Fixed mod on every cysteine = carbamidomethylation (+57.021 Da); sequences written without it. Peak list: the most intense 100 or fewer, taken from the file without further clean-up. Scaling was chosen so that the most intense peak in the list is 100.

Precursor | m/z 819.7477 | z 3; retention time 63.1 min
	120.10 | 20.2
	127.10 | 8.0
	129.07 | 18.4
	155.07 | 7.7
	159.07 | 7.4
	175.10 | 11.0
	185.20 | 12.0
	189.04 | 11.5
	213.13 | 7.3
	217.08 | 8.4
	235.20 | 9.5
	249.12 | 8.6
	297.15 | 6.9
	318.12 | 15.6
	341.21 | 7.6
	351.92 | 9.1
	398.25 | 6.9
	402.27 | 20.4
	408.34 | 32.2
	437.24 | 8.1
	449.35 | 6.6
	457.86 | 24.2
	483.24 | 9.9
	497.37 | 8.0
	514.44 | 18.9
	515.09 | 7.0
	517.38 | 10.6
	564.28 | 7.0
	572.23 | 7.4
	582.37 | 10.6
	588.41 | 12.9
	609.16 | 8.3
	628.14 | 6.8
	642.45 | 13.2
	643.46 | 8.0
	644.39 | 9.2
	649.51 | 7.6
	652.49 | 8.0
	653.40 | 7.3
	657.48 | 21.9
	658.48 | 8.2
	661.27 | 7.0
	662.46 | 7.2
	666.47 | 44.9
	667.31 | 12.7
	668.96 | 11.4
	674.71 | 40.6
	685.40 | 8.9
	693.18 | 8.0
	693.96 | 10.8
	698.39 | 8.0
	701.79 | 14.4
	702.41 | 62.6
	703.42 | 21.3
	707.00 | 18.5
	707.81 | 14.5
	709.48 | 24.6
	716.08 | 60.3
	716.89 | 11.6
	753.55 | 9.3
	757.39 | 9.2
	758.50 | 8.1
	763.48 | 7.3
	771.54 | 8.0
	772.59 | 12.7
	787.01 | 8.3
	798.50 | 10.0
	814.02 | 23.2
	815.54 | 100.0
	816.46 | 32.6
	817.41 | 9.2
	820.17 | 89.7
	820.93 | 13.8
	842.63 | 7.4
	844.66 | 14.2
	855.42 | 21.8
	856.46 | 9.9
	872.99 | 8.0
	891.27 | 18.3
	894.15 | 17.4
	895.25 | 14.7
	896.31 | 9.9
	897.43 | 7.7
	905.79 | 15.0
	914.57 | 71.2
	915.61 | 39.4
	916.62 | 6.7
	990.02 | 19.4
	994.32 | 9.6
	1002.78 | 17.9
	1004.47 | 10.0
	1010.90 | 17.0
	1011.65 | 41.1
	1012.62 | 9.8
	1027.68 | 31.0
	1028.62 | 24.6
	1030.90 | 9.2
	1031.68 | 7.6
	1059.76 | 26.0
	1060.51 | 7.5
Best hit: TSFTPHVDCGDNVIVINADKVR - 0.99
Modifications: only the fixed ones
Monoisotopic mass: 2456.2118 Da
Precursor error: +3.8 ppm
Matched intensity: 45%
Cleavages seen: 14 of 21
Protein: 50S ribosomal protein L13 (rplM, A0ABU5LQK4)
Measured neutral mass: 2456.221 Da
Peak annotations: 175.10 y1, 402.27 y3, 517.38 y4, 588.41 y5, 702.41 y6, 351.92 y6++, 815.54 y7, 914.57 y8, 457.86 y8++, 1027.68 y9, 787.01 y14++, 844.66 y15++, 894.15 y16++, 674.71 y18+++, 189.04 b2, 437.24 b4, 666.47 b12++, 716.08 b13++, 772.59 b14++, 685.40 y6-NH3, 798.50 y7-NH3, 657.48 b12-H2O++, 763.48 b14-H2O++, 707.00 y13++ or b13-H2O++, 120.10 imm. F, 703.42 y6 iso1, 816.46 y7 iso1, 915.61 y8 iso1

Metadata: The study's record names Rhizobium sp. Leaf68 and Sphingomonas sp. Leaf257. Proteins were proteolysed with trypsin. Acquisition: HCD on Orbitrap Fusion. The fragment scans are low resolution (about ±0.5 m/z).